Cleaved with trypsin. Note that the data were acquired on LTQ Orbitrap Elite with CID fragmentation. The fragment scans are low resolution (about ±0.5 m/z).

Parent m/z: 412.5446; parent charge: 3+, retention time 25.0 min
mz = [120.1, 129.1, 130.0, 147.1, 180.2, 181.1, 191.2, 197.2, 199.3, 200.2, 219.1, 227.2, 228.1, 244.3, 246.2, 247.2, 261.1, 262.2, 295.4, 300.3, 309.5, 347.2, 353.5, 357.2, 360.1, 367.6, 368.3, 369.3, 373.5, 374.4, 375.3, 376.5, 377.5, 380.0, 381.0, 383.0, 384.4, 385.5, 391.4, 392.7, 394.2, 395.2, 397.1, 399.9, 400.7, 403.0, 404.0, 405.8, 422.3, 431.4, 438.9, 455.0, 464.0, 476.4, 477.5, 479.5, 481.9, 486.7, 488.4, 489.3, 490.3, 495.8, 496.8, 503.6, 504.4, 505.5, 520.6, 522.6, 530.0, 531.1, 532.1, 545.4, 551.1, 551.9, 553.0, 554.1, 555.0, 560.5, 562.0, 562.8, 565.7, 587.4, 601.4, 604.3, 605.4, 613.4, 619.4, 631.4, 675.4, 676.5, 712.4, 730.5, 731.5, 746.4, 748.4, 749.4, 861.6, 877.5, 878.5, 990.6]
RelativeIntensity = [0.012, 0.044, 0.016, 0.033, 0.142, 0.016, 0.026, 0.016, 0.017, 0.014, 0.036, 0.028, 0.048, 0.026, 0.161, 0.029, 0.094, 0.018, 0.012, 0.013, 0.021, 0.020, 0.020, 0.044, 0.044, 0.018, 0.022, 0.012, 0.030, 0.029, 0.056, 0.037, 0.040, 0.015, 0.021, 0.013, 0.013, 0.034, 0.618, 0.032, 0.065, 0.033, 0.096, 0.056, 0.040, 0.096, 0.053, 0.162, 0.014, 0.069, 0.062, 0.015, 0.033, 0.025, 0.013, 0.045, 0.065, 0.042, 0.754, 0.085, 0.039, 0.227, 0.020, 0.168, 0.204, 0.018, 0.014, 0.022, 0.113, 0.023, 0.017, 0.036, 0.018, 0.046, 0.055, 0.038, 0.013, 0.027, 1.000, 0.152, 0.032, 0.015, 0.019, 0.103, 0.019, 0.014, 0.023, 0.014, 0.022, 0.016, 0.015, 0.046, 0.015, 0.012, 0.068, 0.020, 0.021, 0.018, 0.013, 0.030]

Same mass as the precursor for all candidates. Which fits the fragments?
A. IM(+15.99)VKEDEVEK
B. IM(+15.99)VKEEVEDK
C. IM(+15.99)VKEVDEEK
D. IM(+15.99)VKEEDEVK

D
A count of matched b and y ions gives 16 for A, 17 for B, 13 for C and 21 for D.

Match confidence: very high
Peak assignments: 562.0 -> y(9)^2+ | 488.4 -> b(4) or y(8)^2+ | 495.8 -> b(8)^2+ | 246.2 -> y(2) | 261.1 -> b(2) | 431.4 -> b(7)^2+ | 748.4 -> y(6) | 438.9 -> y(7)^2+ | 375.3 -> y(3) | 129.1 -> y(1)-H2O | 545.4 -> b(9)^2+ | 147.1 -> y(1) | 990.6 -> b(8) | 619.4 -> y(5) | 861.6 -> b(7) | 749.4 -> y(6) isotope